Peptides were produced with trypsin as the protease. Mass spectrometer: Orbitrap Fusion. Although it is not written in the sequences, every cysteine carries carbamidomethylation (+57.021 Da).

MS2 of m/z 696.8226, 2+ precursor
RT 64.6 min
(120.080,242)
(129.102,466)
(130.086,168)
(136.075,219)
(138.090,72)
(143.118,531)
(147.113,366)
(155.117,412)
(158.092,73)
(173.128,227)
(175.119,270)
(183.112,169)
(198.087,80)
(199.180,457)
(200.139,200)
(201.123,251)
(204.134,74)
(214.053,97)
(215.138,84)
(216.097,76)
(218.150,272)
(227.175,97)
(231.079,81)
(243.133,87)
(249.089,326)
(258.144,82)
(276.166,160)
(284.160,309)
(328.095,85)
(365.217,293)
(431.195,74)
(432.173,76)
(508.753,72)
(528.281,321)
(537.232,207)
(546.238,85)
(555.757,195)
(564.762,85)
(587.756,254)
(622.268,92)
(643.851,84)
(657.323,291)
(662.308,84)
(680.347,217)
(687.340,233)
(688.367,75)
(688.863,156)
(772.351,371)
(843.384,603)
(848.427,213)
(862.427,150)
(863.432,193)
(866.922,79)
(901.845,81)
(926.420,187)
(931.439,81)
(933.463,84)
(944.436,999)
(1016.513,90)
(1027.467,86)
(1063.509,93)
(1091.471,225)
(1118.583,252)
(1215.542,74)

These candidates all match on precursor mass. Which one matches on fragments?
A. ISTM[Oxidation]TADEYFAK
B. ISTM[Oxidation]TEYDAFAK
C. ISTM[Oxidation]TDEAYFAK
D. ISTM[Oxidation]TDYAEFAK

Chosen: A (ISTM[Oxidation]TADEYFAK). Matched b and y ion counts: 11 for A, 8 for B, 9 for C and 8 for D.

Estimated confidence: 99%
Annotated peaks: {"944.436": "y8", "843.384": "y7", "129.102": "y1-H2O", "772.351": "y6", "147.113": "y1", "249.089": "int. TM[Oxidation]", "528.281": "y4", "284.160": "b3-H2O", "365.217": "y3", "657.323": "y5", "218.150": "y2", "587.756": "y10-H2O²⁺", "201.123": "b2", "120.080": "Imm-F", "173.128": "a2", "1091.471": "y9", "136.075": "Imm-Y", "537.232": "y9-H2O²⁺", "200.139": "y2-H2O", "926.420": "y8-H2O", "183.112": "b2-H2O", "130.086": "y1-NH3", "1027.467": "y9-CH4SO", "546.238": "y9²⁺", "231.079": "int. TM[Oxidation]-H2O", "431.195": "b4-H2O"}